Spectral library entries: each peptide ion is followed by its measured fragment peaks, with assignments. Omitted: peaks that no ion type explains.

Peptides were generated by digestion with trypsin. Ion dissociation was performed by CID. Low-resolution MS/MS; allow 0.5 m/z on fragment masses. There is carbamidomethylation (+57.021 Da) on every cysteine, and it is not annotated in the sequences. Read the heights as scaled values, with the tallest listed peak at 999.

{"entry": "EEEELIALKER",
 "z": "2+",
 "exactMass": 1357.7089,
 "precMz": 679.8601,
 "masses": [241.05, 432.23, 499.00, 545.21, 612.10, 616.23, 617.21, 630.27, 670.74, 729.28, 730.27, 814.31, 842.41, 843.45, 909.29, 971.42, 1083.50, 1084.40, 1100.49, 1101.47, 1184.39, 1212.54],
 "heights": [57, 102, 70, 115, 70, 330, 168, 128, 999, 220, 75, 41, 147, 51, 43, 68, 157, 57, 124, 45, 53, 86],
 "ann": ["b2-18", "y3", "b4-18", "y4", "b5-18", "y5", "y5 13C", "b5", "parent-18^2+", "y6", "y6 13C", "b7", "y7", "y7 13C", "b8-18", "y8", "y9-17", "y9-17 13C", "y9", "y9 13C", "b10", "y10-17"]}
Match probability: 99%